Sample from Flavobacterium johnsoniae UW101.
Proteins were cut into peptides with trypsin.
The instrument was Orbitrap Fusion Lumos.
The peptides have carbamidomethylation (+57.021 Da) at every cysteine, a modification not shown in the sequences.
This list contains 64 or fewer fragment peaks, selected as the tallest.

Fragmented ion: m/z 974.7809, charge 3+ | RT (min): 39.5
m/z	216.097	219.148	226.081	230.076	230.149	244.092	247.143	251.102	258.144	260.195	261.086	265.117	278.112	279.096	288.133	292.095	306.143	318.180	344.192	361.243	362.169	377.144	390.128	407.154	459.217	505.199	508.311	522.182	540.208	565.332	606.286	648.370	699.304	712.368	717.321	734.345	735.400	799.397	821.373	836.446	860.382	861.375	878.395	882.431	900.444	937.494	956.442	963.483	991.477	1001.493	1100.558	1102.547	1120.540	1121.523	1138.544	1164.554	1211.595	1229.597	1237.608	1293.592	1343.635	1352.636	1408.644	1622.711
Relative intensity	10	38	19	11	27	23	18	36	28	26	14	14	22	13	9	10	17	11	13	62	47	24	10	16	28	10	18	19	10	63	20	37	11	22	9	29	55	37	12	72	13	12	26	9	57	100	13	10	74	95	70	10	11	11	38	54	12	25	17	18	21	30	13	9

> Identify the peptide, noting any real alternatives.
TKNDFQSGLFVDYNEYTTSM(+15.99)GFTLK
Chance of being right: 99%

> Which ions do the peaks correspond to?
260.195 y2 +LK, 361.243 y3 +T, 508.311 y4 +F, 565.332 y5 +G, 712.368 y6 +M(+15.99), 799.397 y7 +S, 900.444 y8 +T, 1001.493 y9 +T, 1164.554 y10 +Y, 1293.592 y11 +E, 230.149 b2 +TK, 344.192 b3 +N, 459.217 b4 +D, 606.286 b5 +F, 734.345 b6 +Q, 821.373 b7 +S, 878.395 b8 +G, 991.477 b9 +L, 1138.544 b10 +F, 1237.608 b11 +V, 1352.636 b12 +D, 648.370 y6-CH4SO, 735.400 y7-CH4SO, 836.446 y8-CH4SO, 882.431 y8-H2O, 937.494 y9-CH4SO, 1100.558 y10-CH4SO, 1229.597 y11-CH4SO, 1343.635 y12-CH4SO, 717.321 b6-NH3, 860.382 b8-H2O, 861.375 b8-NH3, 1120.540 b10-H2O, 1121.523 b10-NH3, 963.483 a9, 216.097 internal QS, 219.148 internal FV-CO, 226.081 internal NE-H2O, 230.076 internal ND, 244.092 internal NE, 247.143 internal FV, 251.102 internal DY-CO, 258.144 internal SGL, 265.117 internal YT, 278.112 internal YN, 279.096 internal DY, 288.133 internal GFT-H2O, 292.095 internal SM(+15.99)G, 306.143 internal GFT, 318.180 internal GLF, 362.169 internal FVD, 377.144 internal NDF, 407.154 internal YNE, 505.199 internal NDFQ, 522.182 internal DYNE

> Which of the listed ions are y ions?
y2, y3, y4, y5, y6, y7, y8, y9, y10 and y11.

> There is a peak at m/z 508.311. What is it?
m/z 508.311 represents y4, namely the last 4 residues (FTLK), charge 1+.

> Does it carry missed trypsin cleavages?
1 left uncut: after K2.